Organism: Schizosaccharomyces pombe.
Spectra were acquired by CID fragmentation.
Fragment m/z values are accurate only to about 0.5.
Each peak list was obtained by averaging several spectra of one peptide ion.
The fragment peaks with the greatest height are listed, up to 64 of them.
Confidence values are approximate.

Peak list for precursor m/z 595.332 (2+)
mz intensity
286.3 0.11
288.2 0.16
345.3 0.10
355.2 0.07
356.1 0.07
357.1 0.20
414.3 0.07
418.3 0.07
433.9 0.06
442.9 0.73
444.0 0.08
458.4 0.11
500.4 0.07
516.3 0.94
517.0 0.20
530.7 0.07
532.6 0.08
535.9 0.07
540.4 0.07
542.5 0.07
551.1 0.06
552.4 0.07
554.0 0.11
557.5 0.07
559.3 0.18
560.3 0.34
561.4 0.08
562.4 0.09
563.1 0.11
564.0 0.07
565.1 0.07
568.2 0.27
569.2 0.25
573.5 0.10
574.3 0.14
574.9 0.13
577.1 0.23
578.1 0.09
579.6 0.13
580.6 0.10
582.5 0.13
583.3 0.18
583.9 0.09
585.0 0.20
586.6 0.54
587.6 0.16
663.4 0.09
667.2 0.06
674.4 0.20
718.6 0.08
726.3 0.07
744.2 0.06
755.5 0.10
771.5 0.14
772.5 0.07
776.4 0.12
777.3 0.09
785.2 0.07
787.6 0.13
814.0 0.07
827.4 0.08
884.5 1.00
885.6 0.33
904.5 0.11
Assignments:
y2: 288.2
y3: 345.3
y8^2+: 442.9
y4: 458.4
b5: 516.3
y10^2+: 560.3
prec-H2O^2+: 586.6
y6: 674.4
y7: 787.6
b8-H2O: 827.4
y8: 884.5
y8 13C: 885.6
Putative peptide: ASFPISELGIR
Assignment confidence: 99%
Runners-up: none
Formula: C54H88N14O16 | Calculated monoisotopic mass: 1188.6503 Da | Explained intensity: 45% | Backbone bonds with an ion: 7 of 10 | Taxon: Schizosaccharomyces pombe | Residues the ladder does not order: S2-F3, S6-E7, I10-R11